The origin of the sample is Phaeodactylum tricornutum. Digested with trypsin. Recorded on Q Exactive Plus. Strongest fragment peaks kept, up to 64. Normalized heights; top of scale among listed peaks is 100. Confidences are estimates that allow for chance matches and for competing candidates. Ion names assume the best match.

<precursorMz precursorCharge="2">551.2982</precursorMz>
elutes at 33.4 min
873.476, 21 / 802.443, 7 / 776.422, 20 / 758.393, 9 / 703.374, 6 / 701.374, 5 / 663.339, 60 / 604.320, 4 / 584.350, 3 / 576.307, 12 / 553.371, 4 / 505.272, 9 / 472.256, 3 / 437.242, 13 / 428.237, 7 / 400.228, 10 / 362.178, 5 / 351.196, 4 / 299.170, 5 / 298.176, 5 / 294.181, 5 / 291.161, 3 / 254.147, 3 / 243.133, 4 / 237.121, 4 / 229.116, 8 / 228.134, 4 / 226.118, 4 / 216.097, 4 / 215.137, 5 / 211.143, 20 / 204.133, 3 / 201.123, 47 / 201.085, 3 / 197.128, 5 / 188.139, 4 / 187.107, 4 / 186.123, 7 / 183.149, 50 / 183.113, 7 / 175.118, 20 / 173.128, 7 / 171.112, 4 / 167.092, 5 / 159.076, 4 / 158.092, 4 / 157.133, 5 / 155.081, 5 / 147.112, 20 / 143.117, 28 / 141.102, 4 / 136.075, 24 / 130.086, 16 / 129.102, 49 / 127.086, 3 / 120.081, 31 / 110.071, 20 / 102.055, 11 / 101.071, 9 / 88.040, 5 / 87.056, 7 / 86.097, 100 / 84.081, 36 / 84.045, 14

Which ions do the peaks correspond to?
  175.118 y1
  505.272 y5
  576.307 y6
  663.339 y7
  776.422 y8
  873.476 y9
  437.242 y9++
  229.116 b2
  158.092 y1-NH3
  400.228 y4-H2O
  428.237 y9-H2O++
  88.040 a1
  201.123 a2
  298.176 a3
  159.076 internal-SA
  183.149 internal-IP-CO
  211.143 internal-IP
  86.097 imm. L/I

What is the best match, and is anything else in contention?
DIPLSASTAAR
Confidence: 99%

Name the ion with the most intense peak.
That's imm. L/I at m/z 86.097, in other words the immonium ion of leucine or isoleucine.

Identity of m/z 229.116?
The identity of the m/z 229.116 peak is b2: the first 2 residues (DI), charge 1+.